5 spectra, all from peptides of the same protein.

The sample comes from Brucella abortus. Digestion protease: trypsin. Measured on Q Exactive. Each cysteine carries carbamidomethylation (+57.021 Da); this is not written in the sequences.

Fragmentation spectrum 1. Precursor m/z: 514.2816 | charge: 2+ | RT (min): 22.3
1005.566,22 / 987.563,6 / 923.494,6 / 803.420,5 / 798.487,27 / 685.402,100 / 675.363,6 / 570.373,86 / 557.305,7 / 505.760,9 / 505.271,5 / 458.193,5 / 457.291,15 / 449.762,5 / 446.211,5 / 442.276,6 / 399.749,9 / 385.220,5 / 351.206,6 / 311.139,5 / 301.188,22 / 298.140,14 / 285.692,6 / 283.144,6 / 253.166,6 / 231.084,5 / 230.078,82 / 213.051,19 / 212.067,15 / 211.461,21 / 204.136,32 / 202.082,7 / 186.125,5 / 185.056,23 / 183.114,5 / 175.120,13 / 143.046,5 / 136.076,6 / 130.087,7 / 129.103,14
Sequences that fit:
- DNIDIRPGK, almost certain, 99%
Interpreted peaks:
129.10 → y1-18
130.09 → y1-17
186.13 → y2-18
202.08 → a2
204.14 → y2
212.07 → b2-18
213.05 → b2-17
230.08 → b2
285.69 → y5^2
301.19 → y3
385.22 → int. DIR
399.75 → y7^2
457.29 → y4
458.19 → b4
505.27 → p-18^2
505.76 → p-17^2
570.37 → y5
685.40 → y6
798.49 → y7

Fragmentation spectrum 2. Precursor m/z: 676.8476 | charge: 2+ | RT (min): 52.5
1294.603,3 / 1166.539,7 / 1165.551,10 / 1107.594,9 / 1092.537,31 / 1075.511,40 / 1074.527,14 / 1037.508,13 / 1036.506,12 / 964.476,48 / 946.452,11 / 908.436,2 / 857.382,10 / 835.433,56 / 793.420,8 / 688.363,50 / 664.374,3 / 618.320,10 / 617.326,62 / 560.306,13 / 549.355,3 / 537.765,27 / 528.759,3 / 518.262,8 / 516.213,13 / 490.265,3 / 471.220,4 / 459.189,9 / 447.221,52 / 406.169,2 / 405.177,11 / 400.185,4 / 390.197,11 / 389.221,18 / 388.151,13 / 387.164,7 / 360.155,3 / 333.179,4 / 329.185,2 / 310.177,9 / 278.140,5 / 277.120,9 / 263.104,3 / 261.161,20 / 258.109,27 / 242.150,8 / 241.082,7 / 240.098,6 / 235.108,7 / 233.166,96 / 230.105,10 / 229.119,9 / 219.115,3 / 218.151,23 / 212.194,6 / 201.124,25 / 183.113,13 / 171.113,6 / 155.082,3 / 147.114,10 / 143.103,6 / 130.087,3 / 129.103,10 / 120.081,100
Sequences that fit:
- FIQEFAGLGGDAK, almost certain, 99%
Interpreted peaks:
120.08 → F immonium
129.10 → y1-18
130.09 → y1-17
147.11 → y1
171.11 → int. GL
201.12 → y2-17
218.15 → y2
219.12 → int. FA
233.17 → a2
240.10 → int. QE-18
242.15 → int. IQ
258.11 → int. QE
261.16 → b2
277.12 → int. EF
333.18 → y3
387.16 → int. QEF-18
389.22 → b3
390.20 → y4
405.18 → int. QEF
447.22 → y5
490.27 → a4
518.26 → b4
537.77 → y11-18^2
560.31 → y6
617.33 → y7
688.36 → y8
835.43 → y9
964.48 → y10
1074.53 → y11-18
1075.51 → y11-17
1092.54 → y11

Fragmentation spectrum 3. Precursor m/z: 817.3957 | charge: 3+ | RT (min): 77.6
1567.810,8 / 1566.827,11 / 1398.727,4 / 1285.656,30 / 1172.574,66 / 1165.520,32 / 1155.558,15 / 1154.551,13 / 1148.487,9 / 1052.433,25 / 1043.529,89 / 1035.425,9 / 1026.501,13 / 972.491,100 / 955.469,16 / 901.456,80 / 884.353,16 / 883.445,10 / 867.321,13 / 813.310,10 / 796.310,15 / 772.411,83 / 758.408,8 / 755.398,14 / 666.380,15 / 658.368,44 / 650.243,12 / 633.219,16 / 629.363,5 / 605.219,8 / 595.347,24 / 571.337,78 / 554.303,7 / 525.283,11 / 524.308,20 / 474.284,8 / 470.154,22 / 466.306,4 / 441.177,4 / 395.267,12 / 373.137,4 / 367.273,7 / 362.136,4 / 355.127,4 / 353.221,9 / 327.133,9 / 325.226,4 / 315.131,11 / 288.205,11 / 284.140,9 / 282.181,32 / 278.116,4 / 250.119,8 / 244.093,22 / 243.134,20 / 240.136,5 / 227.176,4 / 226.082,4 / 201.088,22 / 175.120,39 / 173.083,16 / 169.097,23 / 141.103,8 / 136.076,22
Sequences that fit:
- GDAENYYAPALLEAAENSPWLR, almost certain, 99%
Interpreted peaks:
136.08 → Y immonium
141.10 → int. AP-28
169.10 → int. AP
175.12 → y1
201.09 → int. AE
226.08 → b3-18
227.18 → int. LL
240.14 → int. APA
243.13 → int. LE
244.09 → b3
250.12 → int. NY-28
278.12 → int. NY
282.18 → int. PAL
284.14 → int. PW
288.21 → y2
315.13 → int. AEN
327.13 → int. YY
353.22 → int. APAL
355.13 → b4-18
373.14 → b4
395.27 → int. PALL
441.18 → int. NYY
470.15 → b5-17
474.28 → y3
524.31 → int. PALLE
571.34 → y4
595.35 → int. PALLEA
633.22 → b6-17
650.24 → b6
658.37 → y5
772.41 → y6
813.31 → b7
867.32 → b8-17
883.45 → y7-18
884.35 → b8
901.46 → y7
955.47 → y8-17
972.49 → y8
1026.50 → y9-17
1043.53 → y9
1052.43 → b10
1148.49 → b11-17
1165.52 → b11
1172.57 → y10
1285.66 → y11
1566.83 → y14

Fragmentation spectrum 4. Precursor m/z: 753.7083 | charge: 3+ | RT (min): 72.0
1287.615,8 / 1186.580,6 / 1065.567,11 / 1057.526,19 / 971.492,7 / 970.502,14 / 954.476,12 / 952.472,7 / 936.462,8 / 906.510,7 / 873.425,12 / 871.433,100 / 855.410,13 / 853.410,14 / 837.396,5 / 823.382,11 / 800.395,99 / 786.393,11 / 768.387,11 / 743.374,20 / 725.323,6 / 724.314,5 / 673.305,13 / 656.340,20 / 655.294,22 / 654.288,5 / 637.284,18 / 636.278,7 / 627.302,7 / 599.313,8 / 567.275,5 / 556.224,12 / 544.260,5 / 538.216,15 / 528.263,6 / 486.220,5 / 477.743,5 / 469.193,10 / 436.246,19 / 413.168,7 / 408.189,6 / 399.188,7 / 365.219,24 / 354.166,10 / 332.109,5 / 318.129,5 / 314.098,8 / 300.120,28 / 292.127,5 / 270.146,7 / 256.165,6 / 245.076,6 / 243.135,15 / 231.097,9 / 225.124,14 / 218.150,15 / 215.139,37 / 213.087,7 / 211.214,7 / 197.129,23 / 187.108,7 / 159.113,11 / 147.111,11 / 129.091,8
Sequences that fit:
- EIEDSVLSVTESVAGSGYAFAK, almost certain, 99%
Interpreted peaks:
147.11 → y1
159.11 → int. SV-28
187.11 → int. SV
213.09 → int. TE-18
215.14 → a2
218.15 → y2
225.12 → b2-18
231.10 → int. TE
243.14 → b2
245.08 → int. ED
292.13 → int. GYA
300.12 → int. TES-18
314.10 → int. EDS-18
318.13 → int. TES
332.11 → int. EDS
354.17 → b3-18
365.22 → y3
469.19 → b4-18
556.22 → b5-18
655.29 → b6-18
656.34 → y6
673.31 → b6
743.37 → y7
768.39 → b7-18
786.39 → b7
800.40 → y8
855.41 → b8-18
871.43 → y9
873.43 → b8
954.48 → b9-18
970.50 → y10
1057.53 → y11
1186.58 → y12
1287.62 → y13

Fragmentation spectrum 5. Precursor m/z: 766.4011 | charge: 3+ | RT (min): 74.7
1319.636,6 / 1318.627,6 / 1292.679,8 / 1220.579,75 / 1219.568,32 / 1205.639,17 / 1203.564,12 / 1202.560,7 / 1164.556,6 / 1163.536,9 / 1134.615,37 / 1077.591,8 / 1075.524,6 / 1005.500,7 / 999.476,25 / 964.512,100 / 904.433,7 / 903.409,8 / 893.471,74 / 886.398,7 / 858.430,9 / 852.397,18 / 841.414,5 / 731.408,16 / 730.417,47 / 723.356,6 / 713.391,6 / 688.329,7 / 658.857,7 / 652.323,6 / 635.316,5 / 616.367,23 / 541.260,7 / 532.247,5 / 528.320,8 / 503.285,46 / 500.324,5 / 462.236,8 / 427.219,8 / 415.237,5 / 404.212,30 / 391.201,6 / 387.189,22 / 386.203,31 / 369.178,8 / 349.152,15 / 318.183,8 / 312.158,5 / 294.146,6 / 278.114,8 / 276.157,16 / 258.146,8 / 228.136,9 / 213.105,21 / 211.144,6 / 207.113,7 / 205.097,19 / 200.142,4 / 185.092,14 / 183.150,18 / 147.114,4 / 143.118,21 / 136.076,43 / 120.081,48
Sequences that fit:
- FGLPITDNFSAGIAYNLVQEK, almost certain, 99%
Interpreted peaks:
120.08 → F immonium
136.08 → Y immonium
147.11 → y1
183.15 → int. LP-28
205.10 → b2
211.14 → int. LP
228.14 → int. NL
258.15 → y2-18
276.16 → y2
278.11 → int. YN
318.18 → b3
349.15 → int. NFS
386.20 → y3-18
387.19 → y3-17
404.21 → y3
415.24 → b4
427.22 → int. PITD
462.24 → int. IAYN
500.32 → a5
503.29 → y4
528.32 → b5
541.26 → int. PITDN
616.37 → y5
688.33 → int. PITDNF
713.39 → y6-17
730.42 → y6
841.41 → b8-17
858.43 → b8
893.47 → y7
964.51 → y8
1005.50 → b9
1075.52 → b10-17
1077.59 → y9
1134.62 → y10
1202.56 → b12-18
1203.56 → b12-17
1205.64 → y11
1220.58 → b12
1292.68 → y12

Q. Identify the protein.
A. Outer membrane protein assembly factor BamA (bamA, Q57CY5).

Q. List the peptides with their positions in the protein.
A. DNIDIRPGK (59-67), EIEDSVLSVTESVAGSGYAFAK (313-334), FGLPITDNFSAGIAYNLVQEK (527-547), GDAENYYAPALLEAAENSPWLR (553-574), FIQEFAGLGGDAK (600-612).

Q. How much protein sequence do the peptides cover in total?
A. Together they cover 87 out of 781 residues (11%).